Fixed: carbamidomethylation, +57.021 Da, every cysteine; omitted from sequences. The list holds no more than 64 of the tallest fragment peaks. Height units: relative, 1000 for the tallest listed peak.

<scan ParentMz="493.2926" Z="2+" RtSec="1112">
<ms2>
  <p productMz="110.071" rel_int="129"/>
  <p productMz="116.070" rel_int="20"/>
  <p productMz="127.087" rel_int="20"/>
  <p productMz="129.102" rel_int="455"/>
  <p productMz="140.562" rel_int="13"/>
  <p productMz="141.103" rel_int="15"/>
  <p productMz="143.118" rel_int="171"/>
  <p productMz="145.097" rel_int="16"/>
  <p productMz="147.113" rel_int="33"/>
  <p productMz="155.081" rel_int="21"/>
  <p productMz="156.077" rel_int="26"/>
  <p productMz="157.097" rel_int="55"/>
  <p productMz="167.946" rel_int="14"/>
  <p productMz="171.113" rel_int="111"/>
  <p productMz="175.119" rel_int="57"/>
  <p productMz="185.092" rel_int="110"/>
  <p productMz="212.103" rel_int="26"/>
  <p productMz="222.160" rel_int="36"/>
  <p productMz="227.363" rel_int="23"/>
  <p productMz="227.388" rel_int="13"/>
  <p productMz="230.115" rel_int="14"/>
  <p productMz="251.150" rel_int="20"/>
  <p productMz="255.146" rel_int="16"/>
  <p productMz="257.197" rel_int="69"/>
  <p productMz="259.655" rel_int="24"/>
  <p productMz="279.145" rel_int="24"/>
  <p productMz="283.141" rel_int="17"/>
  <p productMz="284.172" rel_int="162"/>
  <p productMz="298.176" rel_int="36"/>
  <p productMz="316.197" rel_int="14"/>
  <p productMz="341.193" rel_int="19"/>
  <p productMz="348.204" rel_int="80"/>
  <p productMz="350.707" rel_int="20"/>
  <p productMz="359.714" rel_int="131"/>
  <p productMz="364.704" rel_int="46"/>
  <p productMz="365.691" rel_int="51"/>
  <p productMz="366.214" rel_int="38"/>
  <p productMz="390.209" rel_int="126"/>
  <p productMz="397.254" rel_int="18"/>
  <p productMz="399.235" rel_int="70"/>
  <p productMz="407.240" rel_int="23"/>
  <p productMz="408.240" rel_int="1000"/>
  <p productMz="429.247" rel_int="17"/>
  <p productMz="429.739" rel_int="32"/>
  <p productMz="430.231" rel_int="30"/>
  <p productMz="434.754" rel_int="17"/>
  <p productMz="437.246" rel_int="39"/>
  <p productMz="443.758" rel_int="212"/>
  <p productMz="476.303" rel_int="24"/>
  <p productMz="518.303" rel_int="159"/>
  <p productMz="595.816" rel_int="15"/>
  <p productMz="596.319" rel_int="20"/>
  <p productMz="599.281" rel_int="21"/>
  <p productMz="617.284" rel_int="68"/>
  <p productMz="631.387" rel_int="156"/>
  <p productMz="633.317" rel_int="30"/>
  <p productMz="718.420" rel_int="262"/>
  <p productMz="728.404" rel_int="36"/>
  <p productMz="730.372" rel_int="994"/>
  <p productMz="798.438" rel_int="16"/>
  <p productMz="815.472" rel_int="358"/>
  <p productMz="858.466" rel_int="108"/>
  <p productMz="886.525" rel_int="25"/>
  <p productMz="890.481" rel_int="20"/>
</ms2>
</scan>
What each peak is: 143.118 [a2], 157.097 [int. PS-CO], 171.113 [b2], 175.119 [y1], 185.092 [int. PS], 259.655 [y4(2+)], 298.176 [int. PSL], 316.197 [y5(2+)], 350.707 [y6-H2O(2+)], 359.714 [y6(2+)], 390.209 [y3], 399.235 [y7-H2O(2+)], 408.240 [y7(2+)], 434.754 [y8-H2O(2+)], 443.758 [y8(2+)], 518.303 [y4], 631.387 [y5], 718.420 [y6], 815.472 [y7]
Best candidate: VAPSLKSQR (almost certain, 99%)
Mods: none; Theoretical neutral mass: 984.5716 Da; From protein: Protein ERGIC-53 (LMAN1, P49257)

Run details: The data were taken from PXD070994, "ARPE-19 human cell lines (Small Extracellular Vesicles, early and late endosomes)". The sample material stems from Homo sapiens. The protease here was trypsin. Instrument: Q Exactive HF.